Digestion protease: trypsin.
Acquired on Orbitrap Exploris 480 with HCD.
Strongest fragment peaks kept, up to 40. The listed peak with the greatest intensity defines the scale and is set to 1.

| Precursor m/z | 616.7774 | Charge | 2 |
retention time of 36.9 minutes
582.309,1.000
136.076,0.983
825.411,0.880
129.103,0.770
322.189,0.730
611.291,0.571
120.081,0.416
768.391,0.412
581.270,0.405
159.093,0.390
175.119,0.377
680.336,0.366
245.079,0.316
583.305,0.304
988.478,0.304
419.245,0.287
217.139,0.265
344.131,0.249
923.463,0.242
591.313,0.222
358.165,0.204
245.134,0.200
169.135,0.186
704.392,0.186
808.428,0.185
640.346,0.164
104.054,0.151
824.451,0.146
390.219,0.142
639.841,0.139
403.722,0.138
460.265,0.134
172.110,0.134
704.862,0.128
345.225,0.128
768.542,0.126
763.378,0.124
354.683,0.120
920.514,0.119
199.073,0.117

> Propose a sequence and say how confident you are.
EDYGWYMLR, very high

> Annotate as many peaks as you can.
104.054 imm(M); 136.076 imm(Y); 159.093 imm(W); 175.119 y1; 217.139 internal ML-CO; 245.079 b2; 245.134 internal ML; 419.245 y3; 582.309 y4; 768.391 y5; 825.411 y6; 988.478 y7

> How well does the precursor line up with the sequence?
The error is +5.7 ppm, given a calculated m/z of 616.7739.

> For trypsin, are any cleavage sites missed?
Count: 0.